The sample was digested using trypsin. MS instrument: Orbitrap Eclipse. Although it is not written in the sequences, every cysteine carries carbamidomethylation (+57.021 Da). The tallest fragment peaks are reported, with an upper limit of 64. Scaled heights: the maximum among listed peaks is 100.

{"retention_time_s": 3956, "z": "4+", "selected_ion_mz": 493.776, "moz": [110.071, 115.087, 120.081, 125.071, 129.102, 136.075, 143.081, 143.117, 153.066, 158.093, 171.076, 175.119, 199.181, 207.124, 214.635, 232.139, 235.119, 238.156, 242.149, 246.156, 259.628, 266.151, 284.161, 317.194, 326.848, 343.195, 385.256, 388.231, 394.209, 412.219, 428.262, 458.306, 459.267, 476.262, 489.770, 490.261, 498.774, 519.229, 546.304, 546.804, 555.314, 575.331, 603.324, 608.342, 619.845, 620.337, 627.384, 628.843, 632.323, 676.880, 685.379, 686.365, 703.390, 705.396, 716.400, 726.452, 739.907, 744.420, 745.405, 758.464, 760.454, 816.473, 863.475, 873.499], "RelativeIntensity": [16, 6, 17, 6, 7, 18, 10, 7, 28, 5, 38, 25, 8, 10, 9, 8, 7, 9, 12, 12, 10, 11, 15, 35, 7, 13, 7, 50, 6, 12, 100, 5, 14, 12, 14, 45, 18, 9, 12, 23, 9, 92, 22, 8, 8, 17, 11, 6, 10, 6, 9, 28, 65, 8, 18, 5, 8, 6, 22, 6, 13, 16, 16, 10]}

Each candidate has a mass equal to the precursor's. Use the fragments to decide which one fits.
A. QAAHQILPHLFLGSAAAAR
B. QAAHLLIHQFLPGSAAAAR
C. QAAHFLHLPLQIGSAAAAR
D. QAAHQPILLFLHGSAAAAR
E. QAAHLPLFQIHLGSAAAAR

QAAHQILPHLFLGSAAAAR (A). b and y ions that find a matching peak: 13 for A, 9 for B, 11 for C, 9 for D and 11 for E.

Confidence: 99%
Annotation:
ion	m/z
imm H	110.071
int AA-CO	115.087
imm F	120.081
int AA	143.081
y1-NH3	158.093
y1	175.119
int PH-CO	207.124
int PH	235.119
int QI	242.149
y2	246.156
b5-H2O++	259.628
y3	317.194
y4	388.231
y5	459.267
b13+++	476.262
b9-H2O++	489.770
b9-NH3++	490.261
b9++	498.774
b5-NH3	519.229
y6	546.304
b10-NH3++	546.804
b10++	555.314
y7	603.324
b11-H2O++	619.845
b11-NH3++	620.337
b11++	628.843
b6-NH3	632.323
b12-NH3++	676.880
b13-NH3++	705.396
y8	716.400
b7-H2O	744.420
b7-NH3	745.405
y9	863.475